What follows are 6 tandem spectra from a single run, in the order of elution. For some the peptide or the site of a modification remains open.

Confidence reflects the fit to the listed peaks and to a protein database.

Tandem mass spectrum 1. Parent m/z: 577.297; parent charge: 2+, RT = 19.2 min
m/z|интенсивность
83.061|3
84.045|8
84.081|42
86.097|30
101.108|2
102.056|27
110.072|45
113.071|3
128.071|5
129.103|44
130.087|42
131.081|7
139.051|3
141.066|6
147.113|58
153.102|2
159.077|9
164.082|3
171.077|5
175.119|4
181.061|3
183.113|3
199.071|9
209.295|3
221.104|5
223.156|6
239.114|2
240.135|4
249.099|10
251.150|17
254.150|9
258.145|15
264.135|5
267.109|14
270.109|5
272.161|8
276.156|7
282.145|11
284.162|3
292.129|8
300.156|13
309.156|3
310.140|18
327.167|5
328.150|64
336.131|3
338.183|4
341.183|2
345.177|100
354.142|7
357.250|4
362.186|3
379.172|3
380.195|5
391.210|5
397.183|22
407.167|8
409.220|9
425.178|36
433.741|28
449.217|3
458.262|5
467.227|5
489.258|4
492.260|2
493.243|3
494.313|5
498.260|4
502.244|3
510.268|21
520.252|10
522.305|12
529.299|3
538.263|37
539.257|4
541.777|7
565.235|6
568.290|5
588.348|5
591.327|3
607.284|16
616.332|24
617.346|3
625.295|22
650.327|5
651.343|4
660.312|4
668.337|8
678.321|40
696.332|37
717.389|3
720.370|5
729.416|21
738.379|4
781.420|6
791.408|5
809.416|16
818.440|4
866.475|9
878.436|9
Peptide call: ASEHLSALS(-h2o)EK
Estimated confidence: likely, 75%
Also possible: ASEHLSALSE(-h2o)K, long shot, 15%
Too few site-determining ions to place the modification firmly.
Observed mass: 1152.579 Da
Peak assignments for the leading candidate:
84.045	imm(E-H2O)
84.081	imm(K-NH3)
86.097	imm(L/I)
101.108	imm(K)
102.056	imm(E)
110.072	imm(H)
129.103	y1-H2O+
130.087	y1-NH3+
131.081	a2+
141.066	b2-H2O+
147.113	y1+
159.077	b2+
171.077	int S(-h2o)E-CO
181.061	int S(-h2o)E-H2O
183.113	int LS(-h2o)
199.071	int S(-h2o)E
223.156	int HL-CO
239.114	int EH-CO
249.099	int EH-H2O
251.150	int HL
254.150	int ALS(-h2o)
258.145	y2-H2O+
267.109	int EH
270.109	b3-H2O+
272.161	int LSA
276.156	y2+
300.156	y6-NH3++
327.167	y3-H2O+
328.150	y3-NH3+
336.131	int SEH-H2O
338.183	int HLS
341.183	int SALS(-h2o)
345.177	y3+
354.142	int SEH
380.195	int EHL
397.183	a4+
407.167	b4-H2O+
409.220	int HLSA
425.178	b4+
433.741	y8++
458.262	y4+
467.227	int SEHL
489.258	y9-H2O++
498.260	y9++
510.268	a5+
520.252	b5-H2O+
529.299	y5+
538.263	b5+
541.777	y10++
568.290	parent-H2O++
607.284	b6-H2O+
616.332	y6+
625.295	b6+
668.337	a7+
678.321	b7-H2O+
696.332	b7+
729.416	y7+
781.420	a8+
791.408	b8-H2O+
809.416	b8+
866.475	y8+
878.436	b9+

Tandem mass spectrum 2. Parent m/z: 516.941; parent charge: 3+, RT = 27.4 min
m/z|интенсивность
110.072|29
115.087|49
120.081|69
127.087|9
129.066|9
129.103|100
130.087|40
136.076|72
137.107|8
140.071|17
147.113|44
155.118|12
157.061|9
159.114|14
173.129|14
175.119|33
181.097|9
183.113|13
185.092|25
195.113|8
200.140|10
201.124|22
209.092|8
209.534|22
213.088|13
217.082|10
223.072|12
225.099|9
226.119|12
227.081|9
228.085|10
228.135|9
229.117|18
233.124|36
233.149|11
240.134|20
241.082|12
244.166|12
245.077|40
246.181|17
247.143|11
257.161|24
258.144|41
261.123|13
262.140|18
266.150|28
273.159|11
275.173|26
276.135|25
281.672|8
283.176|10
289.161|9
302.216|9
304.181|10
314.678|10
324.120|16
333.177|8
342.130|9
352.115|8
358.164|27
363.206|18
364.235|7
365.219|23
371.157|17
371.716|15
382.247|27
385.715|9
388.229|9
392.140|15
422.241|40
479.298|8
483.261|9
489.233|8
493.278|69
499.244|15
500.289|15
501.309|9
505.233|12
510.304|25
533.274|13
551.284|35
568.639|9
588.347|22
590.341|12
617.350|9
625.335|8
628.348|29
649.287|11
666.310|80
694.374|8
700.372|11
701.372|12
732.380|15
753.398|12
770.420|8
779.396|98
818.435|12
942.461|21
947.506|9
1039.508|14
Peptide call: (+26)-QKVQPYLDEFQK
Estimated confidence: toss-up, 60%
Also possible: another sequence or form, toss-up, 40%
Observed mass: 1547.801 Da
Peak assignments:
120.081	imm(F)
127.087	a1+
129.103	y1-H2O+
130.087	y1-NH3+
136.076	imm(Y)
147.113	y1+
183.113	b3-NH3++
200.140	int VQ-CO
201.124	int LD-CO
217.082	int DE-CO
226.119	int QP
228.135	int VQ
229.117	int LD
245.077	int DE
247.143	b4-NH3++
257.161	y2-H2O+
258.144	y2-NH3+
261.123	int PY
266.150	b2-NH3+
275.173	y2+
276.135	int FQ
283.176	b2+
304.181	b5++
358.164	int LDE
364.235	b3-H2O+
365.219	b3-NH3+
382.247	b3+
385.715	b6++
422.241	y3+
489.233	int PYLD
493.278	b4-NH3+
505.233	int LDEF
510.304	b4+
533.274	y4-H2O+
551.284	y4+
649.287	y5-NH3+
666.310	y5+
753.398	b6-NH3+
770.420	b6+
779.396	y6+
942.461	y7+
1039.508	y8+

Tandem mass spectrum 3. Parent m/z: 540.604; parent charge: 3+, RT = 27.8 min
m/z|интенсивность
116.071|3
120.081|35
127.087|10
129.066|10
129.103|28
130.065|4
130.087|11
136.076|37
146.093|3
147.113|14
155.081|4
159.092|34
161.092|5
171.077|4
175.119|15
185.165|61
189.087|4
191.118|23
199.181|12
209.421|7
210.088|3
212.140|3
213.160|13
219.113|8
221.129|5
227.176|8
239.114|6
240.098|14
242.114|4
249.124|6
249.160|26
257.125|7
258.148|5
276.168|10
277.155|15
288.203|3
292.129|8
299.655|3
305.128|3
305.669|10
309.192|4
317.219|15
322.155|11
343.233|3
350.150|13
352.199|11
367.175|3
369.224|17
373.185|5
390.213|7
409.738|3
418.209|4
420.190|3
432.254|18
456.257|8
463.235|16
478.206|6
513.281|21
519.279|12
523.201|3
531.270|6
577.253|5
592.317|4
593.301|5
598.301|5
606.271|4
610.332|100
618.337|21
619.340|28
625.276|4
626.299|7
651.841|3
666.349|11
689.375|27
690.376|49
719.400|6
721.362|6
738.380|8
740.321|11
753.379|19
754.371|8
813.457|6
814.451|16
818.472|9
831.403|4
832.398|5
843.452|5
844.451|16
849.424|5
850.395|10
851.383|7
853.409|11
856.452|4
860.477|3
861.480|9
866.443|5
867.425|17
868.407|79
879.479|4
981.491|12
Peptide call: IYWYQQQPGSPPR
Estimated confidence: near certain, 99%
Molecular formula: C76H106N20O20
Monoisotopic mass: 1618.7892 Da
Observed mass: 1618.790 Da
Specificity: one end was not made by the enzyme
Peak assignments:
136.076	imm(Y)
159.092	imm(W)
175.119	y1+
242.114	int PGS
249.160	a2+
277.155	b2+
305.669	y6++
352.199	y3-NH3+
369.224	y3+
420.190	int YQQ
456.257	y4+
463.235	b3+
478.206	int WYQ
513.281	y5+
592.317	y6-H2O+
593.301	y6-NH3+
598.301	a4+
606.271	int WYQQ
610.332	y6+
626.299	b4+
721.362	y7-NH3+
849.424	y8-NH3+
866.443	y8+

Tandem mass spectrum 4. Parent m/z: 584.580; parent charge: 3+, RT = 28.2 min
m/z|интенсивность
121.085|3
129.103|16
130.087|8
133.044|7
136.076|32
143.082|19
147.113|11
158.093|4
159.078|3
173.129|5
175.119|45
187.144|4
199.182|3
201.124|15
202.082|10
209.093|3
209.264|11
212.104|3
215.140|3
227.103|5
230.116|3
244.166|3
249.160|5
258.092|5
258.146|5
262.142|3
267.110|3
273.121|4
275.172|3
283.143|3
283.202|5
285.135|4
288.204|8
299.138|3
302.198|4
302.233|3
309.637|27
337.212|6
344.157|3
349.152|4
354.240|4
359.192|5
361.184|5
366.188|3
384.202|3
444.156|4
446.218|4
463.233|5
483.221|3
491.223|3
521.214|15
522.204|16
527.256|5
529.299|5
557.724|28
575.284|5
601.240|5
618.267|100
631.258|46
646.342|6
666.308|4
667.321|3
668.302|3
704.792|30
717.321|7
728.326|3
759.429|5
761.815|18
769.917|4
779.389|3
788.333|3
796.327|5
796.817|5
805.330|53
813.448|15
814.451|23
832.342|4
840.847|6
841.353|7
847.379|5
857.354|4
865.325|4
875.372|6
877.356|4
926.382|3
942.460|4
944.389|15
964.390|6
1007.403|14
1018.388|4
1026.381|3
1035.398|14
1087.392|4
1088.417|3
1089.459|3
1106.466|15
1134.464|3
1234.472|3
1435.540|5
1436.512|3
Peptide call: no confident match
Observed mass: 1750.718 Da

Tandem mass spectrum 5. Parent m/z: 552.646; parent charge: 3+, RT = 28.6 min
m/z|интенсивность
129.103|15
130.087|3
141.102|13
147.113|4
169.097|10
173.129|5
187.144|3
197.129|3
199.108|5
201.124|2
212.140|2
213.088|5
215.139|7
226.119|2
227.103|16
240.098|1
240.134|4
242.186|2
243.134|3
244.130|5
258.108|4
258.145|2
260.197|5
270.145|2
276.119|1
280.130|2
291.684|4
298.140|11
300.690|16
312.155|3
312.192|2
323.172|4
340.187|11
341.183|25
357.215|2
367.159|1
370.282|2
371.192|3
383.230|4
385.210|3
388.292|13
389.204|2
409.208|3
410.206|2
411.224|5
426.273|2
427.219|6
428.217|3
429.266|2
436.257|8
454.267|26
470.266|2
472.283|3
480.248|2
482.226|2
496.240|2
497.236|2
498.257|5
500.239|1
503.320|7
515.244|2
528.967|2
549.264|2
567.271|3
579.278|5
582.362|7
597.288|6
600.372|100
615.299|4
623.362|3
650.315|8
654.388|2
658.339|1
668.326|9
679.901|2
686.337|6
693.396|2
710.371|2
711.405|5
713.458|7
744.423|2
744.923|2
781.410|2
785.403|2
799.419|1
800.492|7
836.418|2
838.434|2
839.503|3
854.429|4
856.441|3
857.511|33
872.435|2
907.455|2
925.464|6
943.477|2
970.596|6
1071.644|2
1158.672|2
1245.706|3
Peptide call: APEISSTLGSIPDKLK
Estimated confidence: near certain, 99%
Molecular formula: C73H126N18O25
Monoisotopic mass: 1654.9142 Da
Observed mass: 1654.916 Da
Specificity: one end was not made by the enzyme
Peak assignments:
129.103	y1-H2O+
130.087	y1-NH3+
141.102	a2+
147.113	y1+
169.097	b2+
173.129	int IS-CO
187.144	int TL-CO
197.129	int TL-H2O
199.108	int PE-CO
201.124	int IS
213.088	int PD
215.139	int TL
227.103	int PE
240.134	int LGS-H2O
242.186	y2-H2O+
243.134	int EI
244.130	int DK
258.108	int SST-H2O
258.145	int LGS
260.197	y2+
270.145	a3+
276.119	int SST
280.130	b3-H2O+
291.684	y5-H2O++
298.140	b3+
300.690	y5++
340.187	int PEI
341.183	int PDK
357.215	int DKL
370.282	y3-H2O+
383.230	a4+
388.292	y3+
389.204	int ISST
411.224	b4+
427.219	int PEIS
454.267	int IPDK
480.248	b5-H2O+
498.257	b5+
503.320	y4+
528.967	y15+++
582.362	y5-H2O+
600.372	y5+
615.299	int PEISST
623.362	y12++
658.339	a7+
668.326	b7-H2O+
679.901	y13++
686.337	b7+
713.458	y6+
744.423	y14++
744.923	y14++ isotope
781.410	b8-H2O+
799.419	b8+
800.492	y7+
838.434	b9-H2O+
839.503	y8-H2O+
856.441	b9+
857.511	y8+
925.464	b10-H2O+
943.477	b10+
970.596	y9+
1071.644	y10+
1158.672	y11+
1245.706	y12+

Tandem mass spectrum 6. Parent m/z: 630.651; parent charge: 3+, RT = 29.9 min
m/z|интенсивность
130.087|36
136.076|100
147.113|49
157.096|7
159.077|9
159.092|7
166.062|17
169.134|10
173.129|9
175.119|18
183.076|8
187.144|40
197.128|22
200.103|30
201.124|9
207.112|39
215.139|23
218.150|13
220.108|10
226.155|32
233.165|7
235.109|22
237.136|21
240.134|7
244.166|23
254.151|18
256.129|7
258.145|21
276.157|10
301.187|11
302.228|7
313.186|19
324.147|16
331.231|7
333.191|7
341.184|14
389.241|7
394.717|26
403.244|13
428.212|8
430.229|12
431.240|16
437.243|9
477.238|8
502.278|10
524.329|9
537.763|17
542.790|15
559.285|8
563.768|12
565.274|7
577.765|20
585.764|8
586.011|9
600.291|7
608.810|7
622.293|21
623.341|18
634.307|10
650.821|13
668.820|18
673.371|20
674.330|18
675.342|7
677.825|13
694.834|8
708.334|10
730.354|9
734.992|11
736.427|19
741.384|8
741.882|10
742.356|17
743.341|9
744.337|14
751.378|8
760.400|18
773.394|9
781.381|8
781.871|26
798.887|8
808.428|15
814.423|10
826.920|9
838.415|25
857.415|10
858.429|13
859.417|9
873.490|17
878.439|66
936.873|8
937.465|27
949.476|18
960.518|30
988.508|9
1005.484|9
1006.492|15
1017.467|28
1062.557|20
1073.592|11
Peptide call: (+26)-LGPHAGDVEDHLSFLEK
Estimated confidence: very likely, 85%
Also possible: another sequence or form, long shot, 15%
Monoisotopic mass: 1888.9319 Da
Observed mass: 1888.931 Da
Peak assignments:
130.087	y1-NH3+
147.113	y1+
169.134	a2+
197.128	b2+
258.145	y2-H2O+
276.157	y2+
389.241	y3+
403.244	a4+
431.240	b4+
437.243	y7++
477.238	int SFLE
502.278	b5+
559.285	y9++
565.274	y15+++
577.765	b11++
600.291	y10-NH3++
608.810	y10++
623.341	y5+
634.307	b12++
668.820	b13-H2O++
674.330	b7+
677.825	b13++
694.834	y12++
730.354	y13++
736.427	y6+
742.356	b14-H2O++
773.394	b8+
798.887	y14++
838.415	y15-H2O++
873.490	y7+
988.508	y8+
1017.467	b10+

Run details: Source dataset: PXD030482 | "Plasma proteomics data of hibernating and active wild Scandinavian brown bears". The specimen is from Ursus arctos arctos. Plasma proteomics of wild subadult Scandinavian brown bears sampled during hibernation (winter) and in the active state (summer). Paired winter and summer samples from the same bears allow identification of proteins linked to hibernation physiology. EDTA plasma denatured with deoxycholate, reduced, alkylated, 50K MWCO filtration, permeate trypsin digested, StageTip desalted; nanoLC (C18, 60 min gradient) Q Exactive HF, data-dependent top-20 HCD, positive mode. Sample details: material: blood plasma (EDTA); extract: 50K MWCO filter permeate. Proteins were subjected to digestion with trypsin. Acquisition details: instrument Q Exactive HF, fragmentation HCD.